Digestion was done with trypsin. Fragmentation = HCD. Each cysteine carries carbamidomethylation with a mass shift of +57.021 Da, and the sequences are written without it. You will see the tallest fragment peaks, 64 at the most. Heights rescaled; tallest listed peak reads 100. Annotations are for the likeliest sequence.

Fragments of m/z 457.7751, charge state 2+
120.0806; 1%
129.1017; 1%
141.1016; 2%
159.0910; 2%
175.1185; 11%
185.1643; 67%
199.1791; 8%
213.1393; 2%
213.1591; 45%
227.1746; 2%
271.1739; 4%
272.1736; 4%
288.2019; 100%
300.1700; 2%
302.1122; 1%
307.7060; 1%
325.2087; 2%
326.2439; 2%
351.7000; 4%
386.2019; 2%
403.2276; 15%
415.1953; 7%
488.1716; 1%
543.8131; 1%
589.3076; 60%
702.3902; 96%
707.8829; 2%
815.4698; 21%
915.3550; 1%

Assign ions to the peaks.
y1 +R = 175.12, y2 +I = 288.20, y3 +D = 403.23, y4 +W = 589.31, y5 +I = 702.39, y5²⁺ = 351.70, y6 +L = 815.47, b2 +VL = 213.16, b3 +I = 326.24, y2-NH3 = 271.17, y3-NH3 = 386.20, a2 = 185.16, int. LI-CO = 199.18, int. LI = 227.17, int. IW-CO = 272.17, int. IW = 300.17, int. WD = 302.11, int. IWD = 415.20, immonium W = 159.09

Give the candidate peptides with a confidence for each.
VLIWDIR
P(correct): 0.90

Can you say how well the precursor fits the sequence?
A theoretical m/z of 457.7765 puts the error at -3.2 ppm.

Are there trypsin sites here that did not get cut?
No.

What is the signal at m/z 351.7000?
m/z 351.7000 is labelled y5²⁺, which refers to the last 5 residues (IWDIR), charge 2+.